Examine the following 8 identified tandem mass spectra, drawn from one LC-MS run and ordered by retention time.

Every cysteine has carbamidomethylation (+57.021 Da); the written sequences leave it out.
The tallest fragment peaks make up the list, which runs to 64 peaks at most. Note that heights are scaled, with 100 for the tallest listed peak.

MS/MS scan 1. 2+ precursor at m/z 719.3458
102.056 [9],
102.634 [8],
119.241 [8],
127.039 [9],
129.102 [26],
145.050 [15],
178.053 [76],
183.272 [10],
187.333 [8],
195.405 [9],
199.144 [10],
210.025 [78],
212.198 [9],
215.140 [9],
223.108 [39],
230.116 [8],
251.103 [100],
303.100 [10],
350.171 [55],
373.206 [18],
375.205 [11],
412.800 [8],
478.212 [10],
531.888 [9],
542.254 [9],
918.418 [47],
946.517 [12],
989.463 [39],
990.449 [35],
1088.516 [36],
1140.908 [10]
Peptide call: SYVVAGSDTANPEK, probability 90%
Chemical formula: C61H96N16O24
Mass error: -0.9 ppm
Intensity explained: 51%
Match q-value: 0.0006
Peak labels: 102.056 imm(E), 129.102 y1-H2O, 199.144 internal VV, 223.108 a2, 251.103 b2, 350.171 b3, 373.206 y3, 918.418 y9, 989.463 y10, 1088.516 y11

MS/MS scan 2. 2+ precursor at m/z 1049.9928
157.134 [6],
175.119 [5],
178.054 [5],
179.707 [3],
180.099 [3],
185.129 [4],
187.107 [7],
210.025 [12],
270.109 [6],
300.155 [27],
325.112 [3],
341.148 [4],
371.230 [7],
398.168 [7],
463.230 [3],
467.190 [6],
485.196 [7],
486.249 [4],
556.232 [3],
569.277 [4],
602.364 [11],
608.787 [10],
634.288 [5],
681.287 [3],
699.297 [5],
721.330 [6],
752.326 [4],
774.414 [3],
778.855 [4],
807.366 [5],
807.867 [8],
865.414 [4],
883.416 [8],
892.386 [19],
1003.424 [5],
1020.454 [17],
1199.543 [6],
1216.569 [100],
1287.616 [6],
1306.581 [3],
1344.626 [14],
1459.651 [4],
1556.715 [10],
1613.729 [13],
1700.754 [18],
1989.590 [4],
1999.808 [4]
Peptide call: AIDVSGPDGAPVQGNSGGGSSGGR, probability 99%
Chemical formula: C83H135N29O35
Mass error: +1.7 ppm
Intensity explained: 76%
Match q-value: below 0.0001
Peak labels: 157.134 a2, 175.119 y1, 185.129 b2, 187.107 internal VS, 270.109 internal GPD, 300.155 b3, 341.148 internal PDGA, 463.230 y5, 608.787 y14^2+, 634.288 y8, 721.330 y9, 778.855 y18^2+, 807.366 y19^2+, 807.867 y19^2+ iso1, 865.414 b10-H2O, 883.416 b10, 892.386 y11, 1003.424 y12-NH3, 1020.454 y12, 1199.543 y14-NH3, 1216.569 y14, 1287.616 y15, 1344.626 y16, 1459.651 y17, 1556.715 y18, 1613.729 y19, 1700.754 y20

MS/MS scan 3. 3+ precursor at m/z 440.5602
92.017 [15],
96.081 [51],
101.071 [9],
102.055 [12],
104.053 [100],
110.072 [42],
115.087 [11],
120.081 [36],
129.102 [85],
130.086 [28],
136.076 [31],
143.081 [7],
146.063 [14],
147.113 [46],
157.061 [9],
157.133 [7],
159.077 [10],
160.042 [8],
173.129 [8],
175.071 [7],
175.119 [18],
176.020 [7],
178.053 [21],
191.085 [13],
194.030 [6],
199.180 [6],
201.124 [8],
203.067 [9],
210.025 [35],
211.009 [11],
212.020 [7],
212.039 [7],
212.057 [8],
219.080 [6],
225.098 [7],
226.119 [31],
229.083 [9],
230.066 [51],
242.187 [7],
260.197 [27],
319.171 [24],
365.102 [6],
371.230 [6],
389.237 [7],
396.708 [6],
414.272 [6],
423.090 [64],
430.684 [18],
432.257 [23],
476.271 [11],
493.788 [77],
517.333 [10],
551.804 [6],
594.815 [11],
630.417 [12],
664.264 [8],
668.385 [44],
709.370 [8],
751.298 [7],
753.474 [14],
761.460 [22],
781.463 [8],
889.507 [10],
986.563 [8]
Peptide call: MSDPQMIKEIK, probability 99%
Chemical formula: C56H98N14O18S2
Mass error: -2.8 ppm
Intensity explained: 40%
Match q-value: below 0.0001
Peak labels: 101.071 imm(Q), 102.055 imm(E), 104.053 imm(M), 129.102 y1-H2O, 130.086 y1-NH3, 147.113 y1, 191.085 a2, 219.080 b2, 242.187 y2-H2O, 260.197 y2, 371.230 y3-H2O, 389.237 y3, 493.788 y8^2+, 517.333 y4, 594.815 y10^2+, 630.417 y5, 761.460 y6, 889.507 y7, 986.563 y8

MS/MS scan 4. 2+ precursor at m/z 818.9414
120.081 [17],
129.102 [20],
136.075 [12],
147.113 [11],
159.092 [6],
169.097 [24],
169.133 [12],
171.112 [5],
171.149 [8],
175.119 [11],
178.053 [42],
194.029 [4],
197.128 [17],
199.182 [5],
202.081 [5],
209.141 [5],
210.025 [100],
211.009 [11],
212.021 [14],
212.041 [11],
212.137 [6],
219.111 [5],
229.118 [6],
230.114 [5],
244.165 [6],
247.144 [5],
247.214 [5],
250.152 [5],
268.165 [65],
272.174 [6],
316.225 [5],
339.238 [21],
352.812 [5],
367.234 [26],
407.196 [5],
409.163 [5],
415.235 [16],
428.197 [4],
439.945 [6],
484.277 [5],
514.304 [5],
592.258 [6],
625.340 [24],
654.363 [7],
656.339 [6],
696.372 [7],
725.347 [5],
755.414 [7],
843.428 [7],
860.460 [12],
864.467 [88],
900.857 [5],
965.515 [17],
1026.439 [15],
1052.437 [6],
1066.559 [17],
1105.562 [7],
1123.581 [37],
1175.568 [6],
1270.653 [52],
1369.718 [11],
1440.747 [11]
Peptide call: VPAVFGTTPAAPQQPR, probability 99%
Chemical formula: C74H117N21O21
Mass error: -3.1 ppm
Intensity explained: 56%
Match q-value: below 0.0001
Peak labels: 120.081 imm(F), 169.097 internal PA, 169.133 a2, 171.112 internal AV, 175.119 y1, 197.128 b2, 247.144 internal VF, 250.152 b3-H2O, 268.165 b3, 272.174 y2, 339.238 a4, 367.234 b4, 415.235 internal PAVF, 514.304 b5, 625.340 y5, 654.363 b7-H2O, 696.372 y6, 755.414 b8-H2O, 864.467 y8, 965.515 y9, 1066.559 y10, 1123.581 y11, 1270.653 y12, 1369.718 y13, 1440.747 y14

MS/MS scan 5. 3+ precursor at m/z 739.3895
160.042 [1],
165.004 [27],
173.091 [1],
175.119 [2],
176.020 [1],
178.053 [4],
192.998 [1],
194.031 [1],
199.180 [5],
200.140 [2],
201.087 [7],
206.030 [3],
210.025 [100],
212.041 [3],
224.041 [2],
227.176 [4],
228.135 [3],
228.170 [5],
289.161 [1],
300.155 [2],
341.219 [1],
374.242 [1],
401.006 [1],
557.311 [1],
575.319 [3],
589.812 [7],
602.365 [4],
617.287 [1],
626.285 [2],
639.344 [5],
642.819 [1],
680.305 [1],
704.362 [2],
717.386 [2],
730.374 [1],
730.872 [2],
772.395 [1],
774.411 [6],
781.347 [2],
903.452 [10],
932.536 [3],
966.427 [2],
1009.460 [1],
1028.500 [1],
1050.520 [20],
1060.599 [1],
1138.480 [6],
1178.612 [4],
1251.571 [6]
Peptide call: KKQEEEQQQQGSSTLINLK, probability 90%
Chemical formula: C92H158N28O35
Mass error: +1.0 ppm
Intensity explained: 3%
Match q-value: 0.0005
Peak labels: 374.242 y3, 642.819 b10^2+, 772.395 b6, 932.536 y9, 1028.500 b8, 1060.599 y10
Likely co-fragmented peptide: AEVKFEGDTLVNR [z=2] - 175.119 y1, 201.087 b2, 289.161 y2, 300.155 b3, 575.319 b5, 602.365 y5, 704.362 b6, 717.386 y6, 774.411 y7, 903.452 y8, 1050.520 y9, 1178.612 y10

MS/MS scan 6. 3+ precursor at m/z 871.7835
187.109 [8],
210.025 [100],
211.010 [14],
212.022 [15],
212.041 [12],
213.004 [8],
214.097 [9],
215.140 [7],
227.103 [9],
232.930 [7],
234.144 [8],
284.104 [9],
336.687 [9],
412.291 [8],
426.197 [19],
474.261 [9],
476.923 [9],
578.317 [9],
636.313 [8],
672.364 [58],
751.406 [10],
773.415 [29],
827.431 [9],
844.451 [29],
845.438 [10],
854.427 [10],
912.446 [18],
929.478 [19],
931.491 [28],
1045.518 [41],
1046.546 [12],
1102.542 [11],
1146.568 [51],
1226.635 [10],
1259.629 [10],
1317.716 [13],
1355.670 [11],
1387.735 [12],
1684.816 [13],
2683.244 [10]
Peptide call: WNSNSIKVPEAQITNSATPTTTPR, probability 90%
Chemical formula: C112H181N33O39
Mass error: +3.5 ppm
Intensity explained: 53%
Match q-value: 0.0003
Peak labels: 215.140 internal IT, 227.103 internal PE, 284.104 b2-NH3, 336.687 y6^2+, 426.197 internal PEAQ, 474.261 y4, 672.364 y6, 773.415 y7, 827.431 y8-NH3, 844.451 y8, 912.446 b8-NH3, 929.478 b8, 931.491 y9, 1045.518 y10, 1146.568 y11, 1226.635 b11, 1387.735 y13

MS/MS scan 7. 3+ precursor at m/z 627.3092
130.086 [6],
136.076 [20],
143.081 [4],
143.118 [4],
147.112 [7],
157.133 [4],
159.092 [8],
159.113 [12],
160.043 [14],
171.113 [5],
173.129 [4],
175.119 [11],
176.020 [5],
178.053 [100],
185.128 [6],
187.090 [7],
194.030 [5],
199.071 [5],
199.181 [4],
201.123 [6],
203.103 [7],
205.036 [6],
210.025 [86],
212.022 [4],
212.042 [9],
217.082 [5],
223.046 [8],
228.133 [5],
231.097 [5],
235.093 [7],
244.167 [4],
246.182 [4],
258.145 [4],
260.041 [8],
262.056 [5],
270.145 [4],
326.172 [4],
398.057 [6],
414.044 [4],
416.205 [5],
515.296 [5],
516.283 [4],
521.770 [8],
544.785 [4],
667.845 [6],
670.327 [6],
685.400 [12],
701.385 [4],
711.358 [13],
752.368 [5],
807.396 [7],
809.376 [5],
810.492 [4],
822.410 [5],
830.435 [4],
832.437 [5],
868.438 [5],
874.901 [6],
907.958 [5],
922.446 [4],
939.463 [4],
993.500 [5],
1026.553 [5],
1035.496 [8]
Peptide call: ESELSSLVEVHETHQR, probability 90%
Chemical formula: C78H126N24O30
Mass error: -0.7 ppm
Intensity explained: 9%
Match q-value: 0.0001
Peak labels: 175.119 y1, 199.071 b2-H2O, 217.082 b2, 667.845 y11^2+, 670.327 y5, 711.358 y12^2+, 1035.496 y8

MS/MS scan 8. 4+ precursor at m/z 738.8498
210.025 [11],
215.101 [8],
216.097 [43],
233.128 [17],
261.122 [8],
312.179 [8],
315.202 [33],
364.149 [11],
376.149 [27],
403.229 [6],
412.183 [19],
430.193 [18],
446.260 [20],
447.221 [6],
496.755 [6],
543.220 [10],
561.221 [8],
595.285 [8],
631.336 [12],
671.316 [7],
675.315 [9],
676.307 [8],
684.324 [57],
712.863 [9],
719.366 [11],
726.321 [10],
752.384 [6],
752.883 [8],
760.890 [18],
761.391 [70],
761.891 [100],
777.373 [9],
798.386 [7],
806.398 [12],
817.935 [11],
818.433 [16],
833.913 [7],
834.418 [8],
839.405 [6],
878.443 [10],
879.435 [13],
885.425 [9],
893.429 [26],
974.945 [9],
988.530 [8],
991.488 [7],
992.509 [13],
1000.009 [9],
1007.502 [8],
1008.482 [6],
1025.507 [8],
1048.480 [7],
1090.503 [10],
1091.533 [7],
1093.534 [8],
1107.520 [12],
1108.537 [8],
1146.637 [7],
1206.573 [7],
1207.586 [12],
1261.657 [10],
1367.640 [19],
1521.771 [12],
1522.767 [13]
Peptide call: DVNTMPGPTQNMLSVPYDVSSGGGVHHR, probability 90%
Chemical formula: C124H194N38O42S2
Mass error: +1.6 ppm
Intensity explained: 33%
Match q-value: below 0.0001
Peak labels: 215.101 b2, 312.179 y2, 376.149 internal PYD, 412.183 b4-H2O, 430.193 b4, 447.221 y9^2+, 496.755 y10^2+, 543.220 b5-H2O, 595.285 internal PGPTQN, 675.315 y13-H2O^2+, 684.324 y13^2+, 719.366 y7, 777.373 y15^2+, 806.398 y8, 833.913 y16^2+, 834.418 y16^2+ iso1, 893.429 y9, 992.509 y10, 1090.503 y11-NH3, 1107.520 y11, 1367.640 y13

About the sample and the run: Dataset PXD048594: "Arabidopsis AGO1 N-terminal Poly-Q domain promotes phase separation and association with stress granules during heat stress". The biological source of the sample is Arabidopsis thaliana. Protein digestion was performed with trypsin. The data come from Q Exactive Plus.